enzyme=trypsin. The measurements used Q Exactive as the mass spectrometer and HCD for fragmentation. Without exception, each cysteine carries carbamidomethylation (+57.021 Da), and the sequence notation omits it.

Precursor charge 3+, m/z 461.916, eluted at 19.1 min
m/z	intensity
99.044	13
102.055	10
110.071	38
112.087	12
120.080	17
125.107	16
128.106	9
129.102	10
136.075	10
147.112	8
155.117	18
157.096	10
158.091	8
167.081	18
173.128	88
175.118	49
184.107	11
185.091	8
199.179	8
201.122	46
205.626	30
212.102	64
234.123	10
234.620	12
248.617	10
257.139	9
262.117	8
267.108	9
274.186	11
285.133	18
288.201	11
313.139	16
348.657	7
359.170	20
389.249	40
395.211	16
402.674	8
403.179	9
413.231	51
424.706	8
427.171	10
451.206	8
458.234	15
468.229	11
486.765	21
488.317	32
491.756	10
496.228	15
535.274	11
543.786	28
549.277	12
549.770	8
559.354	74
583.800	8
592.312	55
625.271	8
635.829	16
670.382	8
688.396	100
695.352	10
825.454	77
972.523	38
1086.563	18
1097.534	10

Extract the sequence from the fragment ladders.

A neutral mass of 1382.726 Da follows from the precursor at m/z 461.916 with charge 3+.

Start at 19.018 (water plus a proton) and follow the y series from the C-terminus:
y1 175.118: +156.100 = R
y2 288.201: +113.083 = L/I
y3 389.249: +101.048 = T
y4 488.317: +99.068 = V
y5 559.354: +71.037 = A
y6 688.396: +129.042 = E
y7 825.454: +137.058 = H
y8 972.523: +147.069 = F
y9 1086.563: +114.040 = N
Gap between the last y ion and the whole peptide (MH+): 297.17 = unidentified residues

Together the steps give [297.17 Da]NFHEAVTLR, with each open stretch written as its mass. I and L are not distinguished.

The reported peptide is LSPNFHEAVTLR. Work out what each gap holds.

The gap of 297.17 is LSP, calculated 297.169.
Whole peptide: calculated 1382.731 Da, measured 1382.726.

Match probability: 99%
Annotation:
ion	m/z
y6	688.396
a2	173.128
y7	825.454
y5	559.354
int(PN)	212.102
y10^2+	592.312
y7^2+	413.231
y1	175.118
b2	201.122
y3	389.249
Imm-H	110.071
y8	972.523
y4	488.317
y9^2+	543.786
y8^2+	486.765
int(PNF)	359.170
y9	1086.563
int(FH)	285.133
int(SP-H2O)	167.081
Imm-F	120.080
y10^3+	395.211
y11^2+	635.829
int(PNFH)	496.228
Imm-R-NH3	112.087
y9-NH3^2+	535.274
y2	288.201
int(PN-CO)	184.107
int(SP-CO)	157.096
int(NF-CO)	234.123
Imm-E	102.055
int(FH-CO)	257.139
int(HE)	267.108
int(PNFHE)	625.271
y10-NH3^2+	583.800
int(SP)	185.091
y1-NH3	158.091
int(NF)	262.117
y6-H2O	670.382